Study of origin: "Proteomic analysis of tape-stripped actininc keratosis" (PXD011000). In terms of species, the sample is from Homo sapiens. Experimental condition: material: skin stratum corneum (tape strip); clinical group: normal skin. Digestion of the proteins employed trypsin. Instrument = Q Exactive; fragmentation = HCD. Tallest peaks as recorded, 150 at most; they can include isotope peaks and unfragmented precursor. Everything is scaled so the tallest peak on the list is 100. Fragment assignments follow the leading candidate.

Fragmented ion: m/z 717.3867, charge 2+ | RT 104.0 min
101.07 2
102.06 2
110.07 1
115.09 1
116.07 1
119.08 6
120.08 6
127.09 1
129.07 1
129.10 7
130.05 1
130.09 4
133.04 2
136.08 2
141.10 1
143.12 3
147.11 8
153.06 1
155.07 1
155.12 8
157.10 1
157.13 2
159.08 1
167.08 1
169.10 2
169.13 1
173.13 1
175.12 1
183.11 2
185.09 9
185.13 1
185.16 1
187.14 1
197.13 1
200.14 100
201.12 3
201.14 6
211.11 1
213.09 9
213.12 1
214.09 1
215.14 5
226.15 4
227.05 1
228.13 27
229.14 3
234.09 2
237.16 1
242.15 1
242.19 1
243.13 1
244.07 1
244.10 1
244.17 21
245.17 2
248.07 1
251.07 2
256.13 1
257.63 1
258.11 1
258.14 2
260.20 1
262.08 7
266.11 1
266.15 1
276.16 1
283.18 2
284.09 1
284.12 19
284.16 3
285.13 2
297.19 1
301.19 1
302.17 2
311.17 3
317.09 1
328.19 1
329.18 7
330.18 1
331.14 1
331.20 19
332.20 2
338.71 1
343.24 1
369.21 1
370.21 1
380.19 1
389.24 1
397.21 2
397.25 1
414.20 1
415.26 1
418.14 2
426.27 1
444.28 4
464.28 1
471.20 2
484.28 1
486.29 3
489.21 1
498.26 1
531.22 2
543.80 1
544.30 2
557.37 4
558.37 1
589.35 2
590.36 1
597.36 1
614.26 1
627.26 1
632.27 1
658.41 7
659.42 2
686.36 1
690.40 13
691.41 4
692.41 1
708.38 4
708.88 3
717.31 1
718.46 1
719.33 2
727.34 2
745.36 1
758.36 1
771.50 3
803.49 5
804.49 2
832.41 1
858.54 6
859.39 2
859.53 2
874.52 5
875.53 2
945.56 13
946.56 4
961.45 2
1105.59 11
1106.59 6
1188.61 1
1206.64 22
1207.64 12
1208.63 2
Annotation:
a(2) 200.14
b(2) 228.13
y(11) 1206.64
y(2) 244.17
y(3) 331.20
y(9) 945.56
y(11) iso1 1207.64
y(10) 1105.59
int(SP) 185.09
y(1) 147.11
b(3) 329.18
y(1)-18 129.10
y(6) 658.41
int(TC[+57.0215]) 262.08
a(2) iso1 201.14
y(10) iso1 1106.59
int(LT) 215.14
precursor-18^2 708.38
y(4) 444.28
y(1)-17 130.09
y(9) iso1 946.56
y(5) 557.37
y(2)-18 226.15
y(7) 771.50
b(3)-18 311.17
int(SIT-18) 284.16
precursor-18^2 iso1 708.88
b(2) iso1 229.14
int(SI) 201.12
y(2) iso1 245.17
int(TC[+57.0215]-28) 234.09
y(3) iso1 332.20
y(6) iso1 659.42
int(SI-18) 183.11
b(4)-18 471.20
immonium C(cam) 133.04
y(10)-18^2 544.30
int(SIT) 302.17
b(8)-18 859.39
int(LT-28) 187.14
int(C[+57.0215]S) 248.07
b(3) iso1 330.18
a(3) 301.19
int(SP-18) 167.08
b(7)-18 758.36
int(SITI) 415.26
y(4)-18 426.27
int(TC[+57.0215]-18) 244.07
int(SI-28) 173.13
int(SP-28) 157.10
y(5) iso1 558.37
b(4) 489.21
y(9)-18^2 464.28
int(LT-18) 197.13
Suggested sequence: [+57.0215]-GLTC[+57.0215]SSITILSPK (0.70)
Measured neutral mass: 1432.759 Da